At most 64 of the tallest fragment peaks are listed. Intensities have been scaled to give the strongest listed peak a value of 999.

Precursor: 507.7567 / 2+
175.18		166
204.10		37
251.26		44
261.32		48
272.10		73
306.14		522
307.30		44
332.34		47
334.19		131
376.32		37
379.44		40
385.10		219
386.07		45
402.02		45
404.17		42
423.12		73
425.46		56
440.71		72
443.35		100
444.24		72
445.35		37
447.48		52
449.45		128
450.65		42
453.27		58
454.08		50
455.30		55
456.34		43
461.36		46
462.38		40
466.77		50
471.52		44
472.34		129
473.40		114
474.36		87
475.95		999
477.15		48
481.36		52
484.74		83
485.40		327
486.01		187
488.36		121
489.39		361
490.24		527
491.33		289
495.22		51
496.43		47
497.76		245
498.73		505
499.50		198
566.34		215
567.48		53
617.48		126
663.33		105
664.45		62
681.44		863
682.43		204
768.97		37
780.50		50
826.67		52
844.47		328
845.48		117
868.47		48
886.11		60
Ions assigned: 204.10 y2, 306.14 a2, 332.34 y3, 334.19 b2, 449.45 b3, 450.65 b3 iso1, 461.36 y4-H2O, 498.73 prec-H2O++, 566.34 y5, 567.48 y5 iso1, 663.33 y6-H2O, 681.44 y6, 682.43 y6 iso1, 844.47 y7, 845.48 y7 iso1, 868.47 b7
Proposed sequence: [Carbamidomethyl]-LYDSM[Oxidation]KGK
Posterior probability: 80%
Competing matches: none
Measured neutral mass: 1013.499 Da

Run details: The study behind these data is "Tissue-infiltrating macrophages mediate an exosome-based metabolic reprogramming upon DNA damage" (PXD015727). Organism(s): Mus musculus. Sample conditions: run type: fraction series; material: bone marrow-derived macrophage conditioned medium; medium: serum-free medium; time: 24 hours culture; extract: SDS-PAGE gel slices, in-gel trypsin digest. Protease used: trypsin. The data come from LTQ Orbitrap. MS2 resolution: low (0.5 m/z tolerance).